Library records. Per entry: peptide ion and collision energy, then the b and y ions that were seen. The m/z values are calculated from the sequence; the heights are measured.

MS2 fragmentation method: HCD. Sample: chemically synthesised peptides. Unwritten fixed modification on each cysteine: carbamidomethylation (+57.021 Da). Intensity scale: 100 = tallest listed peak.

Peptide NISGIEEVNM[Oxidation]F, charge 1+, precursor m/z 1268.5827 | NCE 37
m/z 228.13: 100 = b(2)
m/z 372.19: 49 = b(4)
m/z 313.12: 24 = y(2)
m/z 427.16: 15 = y(3)
m/z 315.17: 14 = b(3)
m/z 485.27: 10 = b(5)
m/z 614.31: 9 = b(6)
m/z 743.36: 9 = b(7)
m/z 166.09: 3 = y(1)

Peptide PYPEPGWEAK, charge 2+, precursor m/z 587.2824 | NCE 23
m/z 913.44: 100 = y(8)
m/z 261.12: 48 = b(2)
m/z 457.22: 40 = y(8)^2
m/z 687.35: 15 = y(6)
m/z 538.76: 9 = y(9)^2
m/z 487.22: 3 = b(4)
m/z 1076.50: 3 = y(9)
m/z 218.15: 2 = y(2)
m/z 816.39: 2 = y(7)
m/z 956.41: 1 = b(8)

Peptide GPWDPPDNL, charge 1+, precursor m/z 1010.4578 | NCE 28
m/z 555.28: 100 = y(5)
m/z 670.30: 8 = y(6)
m/z 458.22: 6 = y(4)
m/z 456.19: 5 = b(4)
m/z 553.24: 5 = b(5)
m/z 879.36: 5 = b(8)
m/z 155.08: 1 = b(2)
m/z 341.16: 1 = b(3)
m/z 765.32: 1 = b(7)

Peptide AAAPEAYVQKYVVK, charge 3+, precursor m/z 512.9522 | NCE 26
m/z 662.37: 100 = y(11)^2
m/z 697.89: 48 = y(12)^2
m/z 143.08: 32 = b(2)
m/z 214.12: 12 = b(3)
m/z 613.84: 10 = y(10)^2
m/z 733.41: 9 = y(13)^2
m/z 549.32: 7 = y(9)^2
m/z 147.11: 5 = y(1)
m/z 246.18: 4 = y(2)
m/z 764.47: 3 = y(6)
m/z 863.53: 3 = y(7)
m/z 1026.60: 3 = y(8)
m/z 1097.64: 3 = y(9)
m/z 508.31: 2 = y(4)
m/z 636.41: 2 = y(5)
m/z 345.25: 1 = y(3)
m/z 513.80: 1 = y(8)^2
m/z 1226.68: 1 = y(10)

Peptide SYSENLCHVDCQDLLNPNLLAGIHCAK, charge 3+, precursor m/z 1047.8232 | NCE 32
m/z 1193.65: 100 = y(11)
m/z 756.38: 59 = y(7)
m/z 804.81: 50 = b(13)^2
m/z 515.24: 47 = y(4)
m/z 685.35: 46 = y(6)
m/z 869.47: 46 = y(8)
m/z 597.33: 38 = y(11)^2
m/z 1307.69: 31 = y(12)
m/z 982.55: 23 = y(9)
m/z 251.10: 20 = b(2)
m/z 378.18: 20 = y(3)
m/z 1205.49: 17 = b(10)
m/z 1608.61: 16 = b(13)
m/z 1096.59: 14 = y(10)
m/z 1420.77: 11 = y(13)
m/z 991.39: 10 = b(8)
m/z 1721.69: 10 = b(14)
m/z 1948.82: 10 = b(16)
m/z 338.13: 8 = b(3)
m/z 628.32: 8 = y(5)
m/z 654.35: 8 = y(12)^2
m/z 861.35: 8 = b(14)^2
m/z 1834.77: 8 = b(15)
m/z 147.11: 7 = y(1)
m/z 694.30: 6 = b(6)
m/z 683.26: 5 = b(11)^2
m/z 1365.52: 5 = b(11)
m/z 218.15: 4 = y(2)
m/z 1023.44: 4 = b(17)^2
m/z 1137.00: 4 = b(19)^2
m/z 467.18: 3 = b(4)
m/z 581.22: 3 = b(5)
m/z 747.29: 3 = b(12)^2
m/z 854.33: 3 = b(7)
m/z 974.91: 3 = b(16)^2
m/z 1493.58: 3 = b(12)

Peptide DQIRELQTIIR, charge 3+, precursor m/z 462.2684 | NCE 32
m/z 571.36: 100 = y(9)^2
m/z 502.33: 79 = y(4)
m/z 244.09: 33 = b(2)
m/z 514.81: 30 = y(8)^2
m/z 401.29: 29 = y(3)
m/z 642.32: 28 = b(5)
m/z 288.20: 27 = y(2)
m/z 175.12: 25 = y(1)
m/z 630.39: 22 = y(5)
m/z 755.40: 22 = b(6)
m/z 883.46: 6 = b(7)
m/z 513.28: 5 = b(4)
m/z 321.66: 4 = b(5)^2
m/z 872.52: 3 = y(7)
m/z 251.67: 2 = y(4)^2
m/z 257.14: 2 = b(4)^2
m/z 378.21: 2 = b(6)^2
m/z 635.39: 2 = y(10)^2
m/z 743.48: 2 = y(6)
m/z 201.15: 1 = y(3)^2
m/z 984.51: 1 = b(8)

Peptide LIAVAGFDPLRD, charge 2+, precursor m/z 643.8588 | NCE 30
m/z 890.44: 100 = y(8)
m/z 298.21: 81 = b(3)
m/z 500.28: 78 = y(4)
m/z 1060.54: 76 = y(10)
m/z 819.40: 74 = y(7)
m/z 227.18: 67 = b(2)
m/z 989.51: 31 = y(9)
m/z 762.38: 14 = y(6)
m/z 397.28: 13 = b(4)
m/z 615.31: 12 = y(5)
m/z 468.32: 5 = b(5)
m/z 1173.63: 3 = y(11)
m/z 290.15: 2 = y(2)
m/z 445.72: 2 = y(8)^2
m/z 525.34: 2 = b(6)
m/z 495.26: 1 = y(9)^2

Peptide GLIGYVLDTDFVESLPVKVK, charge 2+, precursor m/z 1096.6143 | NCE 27
m/z 1589.88: 100 = y(14)
m/z 1476.79: 79 = y(13)
m/z 570.40: 65 = y(5)
m/z 1688.95: 50 = y(15)
m/z 955.02: 45 = y(17)^2
m/z 1361.77: 39 = y(12)
m/z 603.35: 38 = b(6)
m/z 1011.56: 36 = y(18)^2
m/z 504.28: 29 = b(5)
m/z 1145.69: 23 = y(10)
m/z 1260.72: 23 = y(11)
m/z 899.56: 22 = y(8)
m/z 1909.03: 16 = y(17)
m/z 341.22: 15 = b(4)
m/z 844.98: 15 = y(15)^2
m/z 926.51: 15 = y(16)^2
m/z 374.28: 12 = y(3)
m/z 770.51: 12 = y(7)
m/z 795.44: 12 = y(14)^2
m/z 998.62: 12 = y(9)
m/z 716.43: 10 = b(7)
m/z 1852.01: 8 = y(16)
m/z 246.18: 7 = y(2)
m/z 683.48: 7 = y(6)
m/z 831.46: 7 = b(8)
m/z 1422.72: 7 = b(13)
m/z 284.20: 6 = b(3)
m/z 1194.60: 6 = b(11)
m/z 1293.67: 6 = b(12)
m/z 932.51: 5 = b(9)
m/z 1023.56: 4 = b(19)^2
m/z 1047.54: 4 = b(10)
m/z 1622.83: 4 = b(15)

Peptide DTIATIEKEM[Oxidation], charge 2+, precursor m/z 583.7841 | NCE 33
m/z 837.40: 100 = y(7)
m/z 217.08: 73 = b(2)
m/z 766.37: 69 = y(6)
m/z 423.19: 67 = y(3)
m/z 665.32: 55 = y(5)
m/z 552.23: 52 = y(4)
m/z 330.17: 40 = b(3)
m/z 401.20: 35 = b(4)

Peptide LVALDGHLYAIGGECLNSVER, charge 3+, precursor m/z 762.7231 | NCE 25
m/z 1037.50: 100 = y(19)^2
m/z 1120.51: 79 = y(10)
m/z 1053.57: 76 = b(10)
m/z 604.30: 51 = y(5)
m/z 877.42: 48 = y(7)
m/z 1166.66: 47 = b(11)
m/z 213.16: 34 = b(2)
m/z 717.39: 31 = y(6)
m/z 1063.48: 29 = y(9)
m/z 560.76: 28 = y(10)^2
m/z 439.21: 20 = y(7)^2
m/z 982.54: 20 = b(9)
m/z 490.26: 18 = y(4)
m/z 527.29: 17 = b(10)^2
m/z 617.30: 17 = y(11)^2
m/z 175.12: 15 = y(1)
m/z 304.16: 15 = y(2)
m/z 284.20: 14 = b(3)
m/z 945.44: 14 = y(17)^2
m/z 1006.46: 13 = y(8)
m/z 1223.68: 13 = b(12)
m/z 1409.74: 13 = b(14)
m/z 819.47: 10 = b(8)
m/z 1087.04: 10 = y(20)^2
m/z 1001.99: 9 = y(18)^2
m/z 403.23: 6 = y(3)
m/z 706.39: 6 = b(7)
m/z 887.93: 5 = y(16)^2
m/z 1233.59: 5 = y(11)
m/z 1280.70: 5 = b(13)
m/z 1304.63: 5 = y(12)
m/z 532.25: 3 = y(9)^2
m/z 583.83: 3 = b(11)^2
m/z 705.37: 3 = b(14)^2
m/z 785.39: 3 = b(15)^2

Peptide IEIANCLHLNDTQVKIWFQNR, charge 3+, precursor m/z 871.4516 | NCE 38
m/z 243.13: 100 = b(2)
m/z 750.37: 68 = y(5)
m/z 863.45: 51 = y(6)
m/z 991.55: 33 = y(7)
m/z 175.12: 23 = y(1)
m/z 564.29: 19 = y(4)
m/z 1090.62: 15 = y(8)
m/z 356.22: 13 = b(3)
m/z 1548.79: 13 = y(12)
m/z 1319.72: 12 = y(10)
m/z 1661.88: 11 = y(13)
m/z 417.22: 9 = y(3)
m/z 1218.67: 8 = y(9)
m/z 289.16: 7 = y(2)
m/z 1434.75: 6 = y(11)
m/z 774.90: 5 = y(12)^2
m/z 1036.53: 5 = y(16)^2
m/z 496.28: 4 = y(7)^2
m/z 831.44: 4 = y(13)^2